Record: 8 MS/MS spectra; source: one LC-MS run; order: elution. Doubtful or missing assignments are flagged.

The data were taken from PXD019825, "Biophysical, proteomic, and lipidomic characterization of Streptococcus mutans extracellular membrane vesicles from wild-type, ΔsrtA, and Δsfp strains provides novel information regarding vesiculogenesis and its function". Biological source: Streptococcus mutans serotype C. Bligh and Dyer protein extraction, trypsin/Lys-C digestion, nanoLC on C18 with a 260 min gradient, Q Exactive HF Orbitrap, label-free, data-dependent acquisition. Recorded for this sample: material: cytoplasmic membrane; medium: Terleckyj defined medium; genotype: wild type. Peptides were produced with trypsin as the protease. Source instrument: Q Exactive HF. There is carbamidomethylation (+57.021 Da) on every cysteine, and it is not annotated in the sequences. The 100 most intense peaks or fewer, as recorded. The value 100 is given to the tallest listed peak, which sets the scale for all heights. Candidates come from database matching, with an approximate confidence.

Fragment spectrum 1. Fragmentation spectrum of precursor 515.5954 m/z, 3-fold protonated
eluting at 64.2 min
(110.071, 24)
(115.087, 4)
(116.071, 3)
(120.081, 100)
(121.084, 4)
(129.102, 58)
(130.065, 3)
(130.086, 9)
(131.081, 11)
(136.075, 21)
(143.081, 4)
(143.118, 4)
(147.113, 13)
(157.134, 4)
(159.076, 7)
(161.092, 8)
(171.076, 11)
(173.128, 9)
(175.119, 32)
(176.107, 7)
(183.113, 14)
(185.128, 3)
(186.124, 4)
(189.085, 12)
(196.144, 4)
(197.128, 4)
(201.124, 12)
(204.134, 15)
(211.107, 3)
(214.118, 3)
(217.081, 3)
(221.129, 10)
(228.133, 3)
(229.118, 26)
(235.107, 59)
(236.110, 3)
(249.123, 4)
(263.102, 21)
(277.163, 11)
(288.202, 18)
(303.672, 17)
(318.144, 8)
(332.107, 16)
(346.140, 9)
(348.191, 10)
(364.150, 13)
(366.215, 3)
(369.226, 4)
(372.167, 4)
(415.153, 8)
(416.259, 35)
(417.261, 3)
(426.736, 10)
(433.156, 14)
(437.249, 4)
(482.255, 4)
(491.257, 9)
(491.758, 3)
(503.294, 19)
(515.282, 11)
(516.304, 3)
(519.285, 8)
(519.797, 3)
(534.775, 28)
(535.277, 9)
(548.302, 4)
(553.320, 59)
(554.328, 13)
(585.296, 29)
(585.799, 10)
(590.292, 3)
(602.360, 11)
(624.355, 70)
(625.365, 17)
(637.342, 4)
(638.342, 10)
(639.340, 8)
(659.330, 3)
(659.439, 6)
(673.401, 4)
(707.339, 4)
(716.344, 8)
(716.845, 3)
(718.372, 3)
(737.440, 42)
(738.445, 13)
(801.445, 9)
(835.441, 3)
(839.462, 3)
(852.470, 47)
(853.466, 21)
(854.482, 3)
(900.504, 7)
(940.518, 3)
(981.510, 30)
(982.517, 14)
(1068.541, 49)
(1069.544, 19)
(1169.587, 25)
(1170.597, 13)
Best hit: unassigned

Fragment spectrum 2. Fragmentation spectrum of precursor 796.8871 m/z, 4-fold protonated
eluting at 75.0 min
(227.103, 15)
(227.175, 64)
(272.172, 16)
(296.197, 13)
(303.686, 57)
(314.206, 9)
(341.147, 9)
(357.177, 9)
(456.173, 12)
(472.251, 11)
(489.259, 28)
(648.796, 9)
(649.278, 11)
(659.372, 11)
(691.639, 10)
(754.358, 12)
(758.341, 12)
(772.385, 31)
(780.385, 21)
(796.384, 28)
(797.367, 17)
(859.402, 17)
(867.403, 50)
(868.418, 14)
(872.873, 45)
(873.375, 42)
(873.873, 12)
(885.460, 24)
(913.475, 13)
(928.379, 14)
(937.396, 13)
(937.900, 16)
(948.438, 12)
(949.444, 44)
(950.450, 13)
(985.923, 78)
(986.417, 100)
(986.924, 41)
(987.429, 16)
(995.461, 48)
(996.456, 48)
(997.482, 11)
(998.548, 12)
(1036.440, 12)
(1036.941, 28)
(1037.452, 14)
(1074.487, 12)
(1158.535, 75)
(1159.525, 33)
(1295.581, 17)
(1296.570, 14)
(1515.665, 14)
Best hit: not identified

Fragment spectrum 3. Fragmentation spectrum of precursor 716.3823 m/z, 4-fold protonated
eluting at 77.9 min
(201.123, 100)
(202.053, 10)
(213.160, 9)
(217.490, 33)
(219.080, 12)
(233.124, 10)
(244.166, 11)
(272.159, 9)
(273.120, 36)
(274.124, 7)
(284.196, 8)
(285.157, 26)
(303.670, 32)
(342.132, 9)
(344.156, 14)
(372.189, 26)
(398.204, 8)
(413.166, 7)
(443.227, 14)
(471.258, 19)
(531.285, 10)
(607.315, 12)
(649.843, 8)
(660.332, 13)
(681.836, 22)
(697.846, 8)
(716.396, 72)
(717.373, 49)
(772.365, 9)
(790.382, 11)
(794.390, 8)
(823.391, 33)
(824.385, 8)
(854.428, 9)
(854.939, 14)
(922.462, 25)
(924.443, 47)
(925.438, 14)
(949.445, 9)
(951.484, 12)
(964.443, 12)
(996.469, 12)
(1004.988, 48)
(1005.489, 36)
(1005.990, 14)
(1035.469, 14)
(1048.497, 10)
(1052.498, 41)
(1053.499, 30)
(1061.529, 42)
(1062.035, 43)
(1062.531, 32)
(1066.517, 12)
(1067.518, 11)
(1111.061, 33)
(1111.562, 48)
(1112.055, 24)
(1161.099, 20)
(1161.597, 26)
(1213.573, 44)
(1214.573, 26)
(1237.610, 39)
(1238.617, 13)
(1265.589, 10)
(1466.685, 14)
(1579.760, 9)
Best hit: not identified

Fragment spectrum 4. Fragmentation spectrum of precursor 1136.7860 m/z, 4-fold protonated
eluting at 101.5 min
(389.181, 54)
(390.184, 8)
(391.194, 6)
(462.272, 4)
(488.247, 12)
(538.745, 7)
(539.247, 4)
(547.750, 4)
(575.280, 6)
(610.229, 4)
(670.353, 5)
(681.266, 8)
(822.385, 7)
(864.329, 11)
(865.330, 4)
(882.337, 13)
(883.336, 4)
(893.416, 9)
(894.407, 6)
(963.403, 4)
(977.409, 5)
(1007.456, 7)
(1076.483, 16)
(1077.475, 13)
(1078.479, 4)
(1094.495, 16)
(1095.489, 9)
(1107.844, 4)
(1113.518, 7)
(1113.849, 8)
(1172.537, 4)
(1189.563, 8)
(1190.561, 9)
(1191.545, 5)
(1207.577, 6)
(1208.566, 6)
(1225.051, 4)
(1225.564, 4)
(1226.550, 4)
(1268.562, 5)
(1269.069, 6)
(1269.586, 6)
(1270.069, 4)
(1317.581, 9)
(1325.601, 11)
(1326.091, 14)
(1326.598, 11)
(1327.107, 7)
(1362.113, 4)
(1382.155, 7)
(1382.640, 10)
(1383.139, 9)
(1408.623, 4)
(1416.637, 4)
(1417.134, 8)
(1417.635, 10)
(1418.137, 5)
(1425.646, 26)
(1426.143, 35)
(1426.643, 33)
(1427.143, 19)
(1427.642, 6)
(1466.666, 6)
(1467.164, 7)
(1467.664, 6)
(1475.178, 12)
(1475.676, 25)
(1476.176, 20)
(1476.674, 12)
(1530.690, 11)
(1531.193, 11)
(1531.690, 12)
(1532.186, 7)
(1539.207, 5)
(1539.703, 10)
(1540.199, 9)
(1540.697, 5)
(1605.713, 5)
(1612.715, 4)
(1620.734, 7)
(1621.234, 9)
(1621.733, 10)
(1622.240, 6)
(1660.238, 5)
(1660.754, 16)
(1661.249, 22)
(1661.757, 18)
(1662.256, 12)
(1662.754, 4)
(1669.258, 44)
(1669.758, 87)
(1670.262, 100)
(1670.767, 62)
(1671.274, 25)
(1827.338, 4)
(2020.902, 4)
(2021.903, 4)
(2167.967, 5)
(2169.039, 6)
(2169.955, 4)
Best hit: not identified

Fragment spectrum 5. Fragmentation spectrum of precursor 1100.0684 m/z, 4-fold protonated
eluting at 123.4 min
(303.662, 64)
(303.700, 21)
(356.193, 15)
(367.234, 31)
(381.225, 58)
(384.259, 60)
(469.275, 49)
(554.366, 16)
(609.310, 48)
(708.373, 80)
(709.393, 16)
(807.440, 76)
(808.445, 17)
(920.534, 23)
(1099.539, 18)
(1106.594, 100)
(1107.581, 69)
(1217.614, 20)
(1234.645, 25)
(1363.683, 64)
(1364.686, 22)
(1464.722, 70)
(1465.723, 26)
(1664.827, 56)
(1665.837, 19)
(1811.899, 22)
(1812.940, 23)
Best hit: not identified

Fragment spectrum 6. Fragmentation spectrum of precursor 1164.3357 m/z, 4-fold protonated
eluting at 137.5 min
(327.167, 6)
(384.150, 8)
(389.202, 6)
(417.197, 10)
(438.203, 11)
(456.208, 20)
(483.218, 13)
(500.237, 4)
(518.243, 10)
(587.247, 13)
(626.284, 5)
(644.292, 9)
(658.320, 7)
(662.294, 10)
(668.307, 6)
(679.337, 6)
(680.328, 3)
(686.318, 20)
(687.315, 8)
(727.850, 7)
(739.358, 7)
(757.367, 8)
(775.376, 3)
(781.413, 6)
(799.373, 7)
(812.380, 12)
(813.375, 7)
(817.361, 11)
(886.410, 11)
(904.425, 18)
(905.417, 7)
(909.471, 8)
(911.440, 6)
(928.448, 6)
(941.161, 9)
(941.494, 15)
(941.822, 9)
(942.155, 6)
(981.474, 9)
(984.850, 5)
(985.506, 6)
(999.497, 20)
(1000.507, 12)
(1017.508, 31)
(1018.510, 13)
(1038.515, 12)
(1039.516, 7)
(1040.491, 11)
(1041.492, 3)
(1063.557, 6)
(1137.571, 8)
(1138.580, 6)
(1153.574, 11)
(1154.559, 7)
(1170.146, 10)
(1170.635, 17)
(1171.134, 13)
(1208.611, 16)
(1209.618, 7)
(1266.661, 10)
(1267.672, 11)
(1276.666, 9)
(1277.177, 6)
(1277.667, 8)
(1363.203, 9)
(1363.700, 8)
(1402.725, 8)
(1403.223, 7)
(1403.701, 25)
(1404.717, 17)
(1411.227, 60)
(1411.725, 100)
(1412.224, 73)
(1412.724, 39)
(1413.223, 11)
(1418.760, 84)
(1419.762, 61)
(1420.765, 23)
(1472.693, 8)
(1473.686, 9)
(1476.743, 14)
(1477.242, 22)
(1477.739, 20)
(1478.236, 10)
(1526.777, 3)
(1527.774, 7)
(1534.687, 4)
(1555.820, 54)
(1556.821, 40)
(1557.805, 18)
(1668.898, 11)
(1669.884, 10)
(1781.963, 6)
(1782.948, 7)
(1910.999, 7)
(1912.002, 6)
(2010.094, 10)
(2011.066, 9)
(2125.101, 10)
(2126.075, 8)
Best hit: none found

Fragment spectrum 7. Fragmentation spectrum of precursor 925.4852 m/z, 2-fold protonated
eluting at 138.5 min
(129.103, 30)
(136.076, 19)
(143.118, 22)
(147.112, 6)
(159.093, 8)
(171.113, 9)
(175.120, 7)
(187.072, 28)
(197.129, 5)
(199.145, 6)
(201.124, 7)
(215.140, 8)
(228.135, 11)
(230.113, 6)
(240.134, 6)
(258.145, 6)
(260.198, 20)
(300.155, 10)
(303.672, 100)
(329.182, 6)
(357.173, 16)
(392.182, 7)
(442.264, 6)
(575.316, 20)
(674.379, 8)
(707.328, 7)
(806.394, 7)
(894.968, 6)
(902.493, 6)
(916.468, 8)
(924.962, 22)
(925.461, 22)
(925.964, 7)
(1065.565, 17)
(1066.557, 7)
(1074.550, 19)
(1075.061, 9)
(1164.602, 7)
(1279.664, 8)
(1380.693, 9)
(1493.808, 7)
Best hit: unidentified

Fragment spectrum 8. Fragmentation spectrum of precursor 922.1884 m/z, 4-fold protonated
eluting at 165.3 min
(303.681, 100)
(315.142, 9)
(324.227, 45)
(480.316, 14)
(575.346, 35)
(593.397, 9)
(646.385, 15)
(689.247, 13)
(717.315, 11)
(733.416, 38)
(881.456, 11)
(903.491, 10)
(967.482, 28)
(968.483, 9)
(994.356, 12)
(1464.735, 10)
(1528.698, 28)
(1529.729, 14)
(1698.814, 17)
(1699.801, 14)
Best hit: WAGMCGEMAGDQTAVPLLVGIGLDEFSM[+15.9949]SATSVLR, 60%
Assignments:
  324.227 internal PLL
  733.416 y7
  575.346 y5
  967.482 y9
  1698.814 y16
  646.385 y6
  480.316 internal PLLVG
  994.356 b9
  968.483 y9 13C
  593.397 internal PLLVGI
  315.142 b3